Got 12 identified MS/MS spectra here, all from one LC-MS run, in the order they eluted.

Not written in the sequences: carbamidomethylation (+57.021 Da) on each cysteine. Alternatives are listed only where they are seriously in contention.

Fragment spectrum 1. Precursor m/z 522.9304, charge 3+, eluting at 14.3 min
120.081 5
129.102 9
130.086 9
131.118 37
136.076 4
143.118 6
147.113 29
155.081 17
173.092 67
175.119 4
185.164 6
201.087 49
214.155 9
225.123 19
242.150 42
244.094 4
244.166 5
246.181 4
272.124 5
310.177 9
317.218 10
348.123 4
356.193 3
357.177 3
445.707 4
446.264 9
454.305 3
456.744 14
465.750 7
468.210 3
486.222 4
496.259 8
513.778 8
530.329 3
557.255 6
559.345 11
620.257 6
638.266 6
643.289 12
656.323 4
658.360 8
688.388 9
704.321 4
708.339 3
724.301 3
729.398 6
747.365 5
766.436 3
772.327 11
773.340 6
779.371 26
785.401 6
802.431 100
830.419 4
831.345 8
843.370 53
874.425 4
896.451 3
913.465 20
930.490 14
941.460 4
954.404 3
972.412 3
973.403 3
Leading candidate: MHGGGPTVTAGM(ox)PLPK - strong, 90%
Mods: oxidation on M12 | Mass error: -0.0 ppm | Order not shown by the fragments: M1-T7, V8-T9, G11-M12, P13-L14
Assignments: y(1) at 147.113, y(2) at 244.166, y(4) at 454.305, y(6) at 658.360, y(7) at 729.398, b(7) at 638.266, b(12)++ at 557.255, y(1)-H2O at 129.102, y(1)-NH3 at 130.086, y(9)-NH3++ at 456.744, b(7)-H2O at 620.257
Probably co-isolated: LQNEIEAVK (2+), giving b(2) at 242.150, y(2) at 246.181, y(3) at 317.218, b(3) at 356.193, y(4) at 446.264, y(5) at 559.345, y(6) at 688.388, y(7) at 802.431, y(8) at 930.490

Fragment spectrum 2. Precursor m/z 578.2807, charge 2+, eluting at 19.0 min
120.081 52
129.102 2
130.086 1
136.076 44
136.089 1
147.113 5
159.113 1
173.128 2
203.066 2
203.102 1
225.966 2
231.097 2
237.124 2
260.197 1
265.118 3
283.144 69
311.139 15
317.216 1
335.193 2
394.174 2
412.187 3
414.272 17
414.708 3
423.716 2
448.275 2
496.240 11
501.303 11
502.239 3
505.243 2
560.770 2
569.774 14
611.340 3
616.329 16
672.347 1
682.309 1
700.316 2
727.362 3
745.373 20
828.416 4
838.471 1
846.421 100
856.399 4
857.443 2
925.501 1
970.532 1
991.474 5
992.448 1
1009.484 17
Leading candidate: DDSNLYISTK - very strong, 99%
Mods: none | Mass error: +1.1 ppm | Protein match: methenyltetrahydrofolate cyclohydrolase (F2P81_024668, A0A6A4RVN1) | Order not shown by the fragments: N4-L5, S8-T9
Assignments: y(1) at 147.113, y(3) at 335.193, y(4) at 448.275, y(5) at 611.340, y(7) at 838.471, y(8) at 925.501, y(1)-H2O at 129.102, y(1)-NH3 at 130.086, a(2) at 203.066, immonium Y at 136.076
Probably co-isolated: FYTEDSPGLK (2+), giving y(2) at 260.197, b(2) at 311.139, y(3) at 317.216, b(3) at 412.187, y(4) at 414.272, y(5) at 501.303, y(6) at 616.329, y(7) at 745.373, y(8) at 846.421, y(9) at 1009.484

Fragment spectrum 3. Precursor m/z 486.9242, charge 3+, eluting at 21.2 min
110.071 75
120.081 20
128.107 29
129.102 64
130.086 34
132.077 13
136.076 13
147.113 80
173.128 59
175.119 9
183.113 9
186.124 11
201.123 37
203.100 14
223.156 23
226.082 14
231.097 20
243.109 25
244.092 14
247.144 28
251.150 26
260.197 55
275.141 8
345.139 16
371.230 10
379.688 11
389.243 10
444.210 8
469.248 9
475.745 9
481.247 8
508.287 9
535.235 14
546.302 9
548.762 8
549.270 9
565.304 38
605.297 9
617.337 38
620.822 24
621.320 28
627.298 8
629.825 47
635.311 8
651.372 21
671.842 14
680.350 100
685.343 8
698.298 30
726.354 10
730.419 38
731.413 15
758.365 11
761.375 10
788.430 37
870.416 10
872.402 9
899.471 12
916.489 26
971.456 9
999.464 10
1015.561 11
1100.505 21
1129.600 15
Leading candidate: VTENVQHYVELK - very strong, 99%
Mods: none | Mass error: -0.5 ppm | Order not shown by the fragments: none
Assignments: y(1) at 147.113, y(2) at 260.197, y(3) at 389.243, y(5) at 651.372, y(6) at 788.430, y(7) at 916.489, y(8) at 1015.561, y(8)++ at 508.287, y(9) at 1129.600, y(9)++ at 565.304, y(10)++ at 629.825, y(11)++ at 680.350, b(2) at 201.123, b(4) at 444.210, b(8) at 971.456, y(1)-H2O at 129.102, y(1)-NH3 at 130.086, y(3)-H2O at 371.230, y(10)-H2O++ at 620.822, y(11)-NH3++ at 671.842, b(2)-H2O at 183.113, a(2) at 173.128, parent-NH3+++ at 481.247, internal EN-H2O at 226.082, internal TE at 231.097, internal EN at 244.092, internal TEN at 345.139, immonium H at 110.071, immonium Y at 136.076, y(10)-H2O++ isotope at 621.320

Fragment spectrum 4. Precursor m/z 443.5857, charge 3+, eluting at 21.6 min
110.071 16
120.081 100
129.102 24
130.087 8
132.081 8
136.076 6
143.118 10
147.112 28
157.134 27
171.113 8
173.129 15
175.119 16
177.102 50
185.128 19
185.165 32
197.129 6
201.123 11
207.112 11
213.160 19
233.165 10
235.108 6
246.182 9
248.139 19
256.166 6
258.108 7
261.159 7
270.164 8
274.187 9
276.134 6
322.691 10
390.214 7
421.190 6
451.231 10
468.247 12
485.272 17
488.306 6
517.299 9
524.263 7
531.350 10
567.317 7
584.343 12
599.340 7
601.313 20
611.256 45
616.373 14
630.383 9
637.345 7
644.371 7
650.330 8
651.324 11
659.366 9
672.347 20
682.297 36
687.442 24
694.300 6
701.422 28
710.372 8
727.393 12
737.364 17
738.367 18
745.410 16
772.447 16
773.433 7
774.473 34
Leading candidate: KLDQVEQELVK - very strong, 99%
Mods: none | Mass error: +0.4 ppm | Order not shown by the fragments: K1-Q4, E8-L9
Assignments: y(1) at 147.112, y(2) at 246.182, y(4) at 488.306, y(5) at 616.373, y(6) at 745.410, b(4) at 485.272, b(5) at 584.343, y(1)-H2O at 129.102, y(1)-NH3 at 130.087, y(5)-NH3 at 599.340, y(6)-H2O at 727.393, b(4)-NH3 at 468.247, b(5)-NH3 at 567.317

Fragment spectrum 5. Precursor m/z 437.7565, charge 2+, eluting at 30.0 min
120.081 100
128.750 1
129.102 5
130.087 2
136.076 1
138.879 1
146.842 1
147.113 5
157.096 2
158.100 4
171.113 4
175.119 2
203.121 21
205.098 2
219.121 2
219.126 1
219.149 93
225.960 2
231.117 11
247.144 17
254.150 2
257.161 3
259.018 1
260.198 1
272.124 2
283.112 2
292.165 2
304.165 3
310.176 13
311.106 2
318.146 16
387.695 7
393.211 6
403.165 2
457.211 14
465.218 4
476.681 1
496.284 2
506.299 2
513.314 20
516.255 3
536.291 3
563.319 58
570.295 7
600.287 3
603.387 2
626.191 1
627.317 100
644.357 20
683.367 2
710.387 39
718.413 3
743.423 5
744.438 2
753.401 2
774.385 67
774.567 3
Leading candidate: VGDVMIIK - strong, 90%
Mods: none | Mass error: -1.1 ppm | Order not shown by the fragments: V1-G2, V4-I6
Assignments: y(1) at 147.113, y(2) at 260.198, y(5) at 603.387, y(6) at 718.413, b(2) at 157.096, b(3) at 272.124, y(1)-NH3 at 130.087, b(7)-H2O at 710.387, a(2) at 129.102
Probably co-isolated: VFGLM(ox)YK (2+), giving b(2) at 247.144, b(3) at 304.165, y(2) at 310.176, y(3) at 457.211, y(4) at 570.295, y(5) at 627.317, y(6) at 774.385

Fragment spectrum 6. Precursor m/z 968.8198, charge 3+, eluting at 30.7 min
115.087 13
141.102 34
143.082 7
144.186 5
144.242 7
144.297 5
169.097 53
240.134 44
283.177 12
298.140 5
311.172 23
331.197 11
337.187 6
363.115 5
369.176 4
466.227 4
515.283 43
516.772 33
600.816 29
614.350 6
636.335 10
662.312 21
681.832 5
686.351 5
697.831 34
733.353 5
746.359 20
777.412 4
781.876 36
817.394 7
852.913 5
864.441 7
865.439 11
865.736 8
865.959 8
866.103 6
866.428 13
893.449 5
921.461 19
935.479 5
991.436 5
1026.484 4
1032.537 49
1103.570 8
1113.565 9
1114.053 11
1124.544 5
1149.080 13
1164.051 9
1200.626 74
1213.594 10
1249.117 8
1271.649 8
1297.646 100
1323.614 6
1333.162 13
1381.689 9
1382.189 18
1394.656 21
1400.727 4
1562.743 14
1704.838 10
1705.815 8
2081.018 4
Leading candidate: AAPAPAEAAERPAATEEAPAPASYVPSPSK - very strong, 99%
Mods: none | Mass error: +2.6 ppm | Protein match: Reticulon (SMAX5B_017757, A0A2U9CEZ8) | Order not shown by the fragments: A9-E17, P26-S27, P28-K30
Assignments: y(3) at 331.197, y(5) at 515.283, y(6) at 614.350, y(7) at 777.412, y(8) at 864.441, y(9) at 935.479, y(10) at 1032.537, y(10)++ at 516.772, y(11) at 1103.570, y(12) at 1200.626, y(12)++ at 600.816, y(13)++ at 636.335, y(22)++ at 1113.565, y(23)++ at 1149.080, y(24)++ at 1213.594, y(25)++ at 1249.117, y(26)++ at 1297.646, y(27)++ at 1333.162, y(28)++ at 1381.689, y(28)+++ at 921.461, b(2) at 143.082, b(3) at 240.134, b(4) at 311.172, b(17)++ at 817.394, b(18)++ at 852.913, a(2) at 115.087, a(4) at 283.177, internal AP-CO at 141.102, internal AP at 169.097, internal PAE at 298.140, internal APAP at 337.187, internal APAE at 369.176, internal PAPAE at 466.227, y(28)++ isotope at 1382.189

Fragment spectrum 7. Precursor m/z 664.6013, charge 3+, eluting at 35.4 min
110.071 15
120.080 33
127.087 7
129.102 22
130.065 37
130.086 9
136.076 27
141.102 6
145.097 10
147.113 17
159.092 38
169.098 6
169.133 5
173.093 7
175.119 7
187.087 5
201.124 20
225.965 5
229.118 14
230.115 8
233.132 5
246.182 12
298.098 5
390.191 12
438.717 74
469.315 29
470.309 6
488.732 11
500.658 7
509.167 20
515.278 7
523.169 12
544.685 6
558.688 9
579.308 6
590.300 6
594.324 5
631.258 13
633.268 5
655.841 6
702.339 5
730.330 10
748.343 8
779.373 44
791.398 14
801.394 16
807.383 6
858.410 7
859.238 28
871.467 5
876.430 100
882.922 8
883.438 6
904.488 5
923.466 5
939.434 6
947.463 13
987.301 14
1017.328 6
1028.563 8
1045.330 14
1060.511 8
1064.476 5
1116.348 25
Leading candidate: NCHCDDGWAPPFCEVK - strong, 90%
Mods: only the fixed ones | Mass error: +3.0 ppm | Order not shown by the fragments: N1-G7, P11-E14
Assignments: y(1) at 147.113, y(2) at 246.182, y(6) at 779.373, y(6)++ at 390.191, y(7) at 876.430, y(7)++ at 438.717, y(8) at 947.463, b(7) at 859.238, b(8) at 1045.330, b(8)++ at 523.169, b(9) at 1116.348, b(9)++ at 558.688, y(1)-H2O at 129.102, y(1)-NH3 at 130.086, y(7)-H2O at 858.410, a(8) at 1017.328, internal AP-CO at 141.102, internal AP at 169.098, internal EV-CO at 201.124, internal EV at 229.118, internal CH at 298.098, internal PPFCE at 631.258, internal PFCEV at 633.268, immonium H at 110.071, immonium F at 120.080, immonium W at 159.092

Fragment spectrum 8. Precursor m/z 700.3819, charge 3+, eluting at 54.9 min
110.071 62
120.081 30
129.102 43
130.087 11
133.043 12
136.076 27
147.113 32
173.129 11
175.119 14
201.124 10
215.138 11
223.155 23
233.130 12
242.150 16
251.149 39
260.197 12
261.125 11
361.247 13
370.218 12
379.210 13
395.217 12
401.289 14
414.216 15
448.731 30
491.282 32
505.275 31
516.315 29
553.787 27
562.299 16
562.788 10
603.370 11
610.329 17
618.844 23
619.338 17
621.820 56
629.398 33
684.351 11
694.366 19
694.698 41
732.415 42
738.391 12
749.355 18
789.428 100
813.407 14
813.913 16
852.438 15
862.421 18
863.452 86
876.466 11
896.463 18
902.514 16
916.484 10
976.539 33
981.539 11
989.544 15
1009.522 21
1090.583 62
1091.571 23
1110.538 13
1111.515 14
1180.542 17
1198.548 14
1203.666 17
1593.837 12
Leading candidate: HLQKPYEINLMEELTLK - very strong, 99%
Mods: none | Mass error: +5.0 ppm | Order not shown by the fragments: K4-E7
Assignments: y(1) at 147.113, y(2) at 260.197, y(3) at 361.247, y(5) at 603.370, y(6) at 732.415, y(7) at 863.452, y(8) at 976.539, y(9) at 1090.583, y(10) at 1203.666, y(16)++ at 981.539, b(2) at 251.149, b(3) at 379.210, b(7) at 896.463, b(7)++ at 448.731, b(8)++ at 505.275, b(9)++ at 562.299, b(10)++ at 618.844, b(11)++ at 684.351, b(13)++ at 813.407, y(1)-H2O at 129.102, y(1)-NH3 at 130.087, y(14)-NH3++ at 852.438, y(15)-NH3++ at 916.484, b(9)-NH3++ at 553.787, b(10)-NH3++ at 610.329, a(2) at 223.155, parent-H2O+++ at 694.366, parent-NH3+++ at 694.698, internal LT at 215.138, internal PY-CO at 233.130, internal LQ at 242.150, internal PY at 261.125, immonium H at 110.071, immonium Y at 136.076, b(13)++ isotope at 813.913

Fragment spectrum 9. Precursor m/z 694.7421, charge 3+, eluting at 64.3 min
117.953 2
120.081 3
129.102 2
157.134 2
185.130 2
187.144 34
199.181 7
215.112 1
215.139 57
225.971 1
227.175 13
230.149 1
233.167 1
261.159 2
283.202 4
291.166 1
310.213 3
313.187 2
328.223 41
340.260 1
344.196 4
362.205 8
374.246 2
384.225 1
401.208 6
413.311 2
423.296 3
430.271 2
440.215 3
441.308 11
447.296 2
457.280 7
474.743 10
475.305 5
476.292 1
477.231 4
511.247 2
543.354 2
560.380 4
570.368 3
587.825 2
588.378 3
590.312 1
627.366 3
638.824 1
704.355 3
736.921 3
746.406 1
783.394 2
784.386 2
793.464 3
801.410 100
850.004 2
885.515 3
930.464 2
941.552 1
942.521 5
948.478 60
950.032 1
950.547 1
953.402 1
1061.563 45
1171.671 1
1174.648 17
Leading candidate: ALQALLSTITKPVVSDVQAK - strong, 90%
Mods: none | Mass error: -2.5 ppm | Order not shown by the fragments: A1-L2, S7-I9, T10-K11, P12-V13, V14-K20
Assignments: y(7) at 746.406, y(9) at 942.521, y(11) at 1171.671, y(14)++ at 736.921, y(15)++ at 793.464, y(16)++ at 850.004, y(17)++ at 885.515, b(2) at 185.130, b(3) at 313.187, b(4) at 384.225, y(1)-H2O at 129.102, a(2) at 157.134
Probably co-isolated: TLILFPNIDAGSK (2+), giving b(2) at 215.139, y(3) at 291.166, b(3) at 328.223, y(4) at 362.205, b(4) at 441.308, y(5) at 477.231, b(5) at 588.378, y(6) at 590.312, y(7) at 704.355, y(8) at 801.410, y(9) at 948.478, y(10) at 1061.563, y(11) at 1174.648

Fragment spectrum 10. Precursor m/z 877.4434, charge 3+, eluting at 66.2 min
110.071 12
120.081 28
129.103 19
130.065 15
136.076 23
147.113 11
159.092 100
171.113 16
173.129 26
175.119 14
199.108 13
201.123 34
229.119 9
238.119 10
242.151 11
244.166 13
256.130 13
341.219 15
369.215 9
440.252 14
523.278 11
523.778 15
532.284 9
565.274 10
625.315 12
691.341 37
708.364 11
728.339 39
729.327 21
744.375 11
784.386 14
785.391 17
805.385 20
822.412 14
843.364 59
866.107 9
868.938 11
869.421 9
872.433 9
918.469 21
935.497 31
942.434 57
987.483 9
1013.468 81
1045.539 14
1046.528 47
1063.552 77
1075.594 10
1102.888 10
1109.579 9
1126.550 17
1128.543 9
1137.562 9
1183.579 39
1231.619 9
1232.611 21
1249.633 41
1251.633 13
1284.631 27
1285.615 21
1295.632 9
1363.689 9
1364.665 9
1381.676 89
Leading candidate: QTLVHENIQWPTGLAVDYFNER - strong, 90%
Mods: none | Mass error: +6.0 ppm | Order not shown by the fragments: T2-E6, F19-E21
Assignments: y(1) at 175.119, y(4) at 565.274, y(5) at 728.339, y(6) at 843.364, y(7) at 942.434, y(8) at 1013.468, y(9) at 1126.550, y(10) at 1183.579, y(11) at 1284.631, y(12) at 1381.676, y(12)++ at 691.341, y(13)++ at 784.386, y(21)++ at 1251.633, b(6) at 708.364, b(7) at 822.412, b(8) at 935.497, b(9) at 1063.552, b(9)++ at 532.284, b(10) at 1249.633, b(10)++ at 625.315, y(12)-NH3 at 1364.665, b(7)-NH3 at 805.385, b(8)-NH3 at 918.469, b(9)-H2O at 1045.539, b(9)-NH3 at 1046.528, b(9)-H2O++ at 523.278, b(10)-H2O at 1231.619, b(10)-NH3 at 1232.611, b(13)-NH3++ at 744.375, internal GL at 171.113, internal PT at 199.108, internal PTG-H2O at 238.119, internal IQ at 242.151, internal PTG at 256.130, internal GLAV at 341.219, internal PTGL at 369.215, internal PTGLA at 440.252, immonium H at 110.071, immonium F at 120.081, immonium Y at 136.076, immonium W at 159.092, b(9)-H2O++ isotope at 523.778

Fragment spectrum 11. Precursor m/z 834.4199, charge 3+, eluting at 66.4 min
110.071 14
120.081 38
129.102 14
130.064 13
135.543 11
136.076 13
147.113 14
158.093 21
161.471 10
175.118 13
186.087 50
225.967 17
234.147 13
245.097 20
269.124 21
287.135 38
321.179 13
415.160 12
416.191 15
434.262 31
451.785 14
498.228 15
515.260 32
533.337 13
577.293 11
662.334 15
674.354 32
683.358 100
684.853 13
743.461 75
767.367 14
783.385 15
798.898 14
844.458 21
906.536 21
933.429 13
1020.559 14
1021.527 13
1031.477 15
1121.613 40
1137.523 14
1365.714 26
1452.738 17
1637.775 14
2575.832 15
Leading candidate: NATPGNFVFTSPM(ox)TNYPLVLSSK - very strong, 99%
Mods: oxidation on M13 | Mass error: +2.8 ppm | Order not shown by the fragments: N1-A2, P4-T10, P12-M13, P17-L18
Assignments: y(1) at 147.113, y(2) at 234.147, y(3) at 321.179, y(4) at 434.262, y(5) at 533.337, y(7) at 743.461, y(8) at 906.536, y(9) at 1020.559, y(10) at 1121.613, y(12) at 1365.714, y(12)++ at 683.358, y(13) at 1452.738, b(2) at 186.087, b(3) at 287.135, y(1)-H2O at 129.102, y(12)-H2O++ at 674.354, b(3)-H2O at 269.124, b(8)-H2O at 783.385, b(10)-H2O at 1031.477, a(2) at 158.093, internal PM(ox) at 245.097, internal PGNF at 416.191, internal PGNFV at 515.260, internal PGNFVF at 662.334, immonium F at 120.081, immonium Y at 136.076

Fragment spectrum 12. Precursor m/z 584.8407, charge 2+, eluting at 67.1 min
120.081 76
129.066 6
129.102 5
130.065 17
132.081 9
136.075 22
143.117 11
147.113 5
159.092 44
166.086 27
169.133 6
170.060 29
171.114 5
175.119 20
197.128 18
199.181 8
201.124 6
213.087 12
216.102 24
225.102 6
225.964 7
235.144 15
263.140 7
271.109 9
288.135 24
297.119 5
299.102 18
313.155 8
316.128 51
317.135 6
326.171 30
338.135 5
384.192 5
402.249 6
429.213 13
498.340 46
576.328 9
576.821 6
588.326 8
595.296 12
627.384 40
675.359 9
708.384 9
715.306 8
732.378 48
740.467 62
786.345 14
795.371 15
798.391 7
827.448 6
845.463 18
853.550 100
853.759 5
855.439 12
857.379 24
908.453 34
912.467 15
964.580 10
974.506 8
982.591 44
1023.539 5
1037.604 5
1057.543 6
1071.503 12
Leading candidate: WELIEPLIR - very strong, 99%
Mods: none | Mass error: +1.4 ppm | Order not shown by the fragments: P6-I8
Assignments: y(1) at 175.119, y(4) at 498.340, y(5) at 627.384, y(6) at 740.467, y(7) at 853.550, y(8) at 982.591, b(2) at 316.128, b(3) at 429.213, y(8)-H2O at 964.580, a(2) at 288.135, parent-NH3++ at 576.328, immonium W at 159.092

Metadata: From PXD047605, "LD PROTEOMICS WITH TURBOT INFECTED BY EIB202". Species of origin: Scophthalmus maximus. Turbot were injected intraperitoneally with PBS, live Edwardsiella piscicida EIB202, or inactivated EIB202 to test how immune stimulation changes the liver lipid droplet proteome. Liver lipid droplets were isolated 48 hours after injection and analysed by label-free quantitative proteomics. The sample: material: liver lipid droplets; time: 48 hours post-injection; treatment: PBS injection (control). Digested with trypsin. Tandem mass spectra were obtained on Q Exactive HF by means of HCD fragmentation.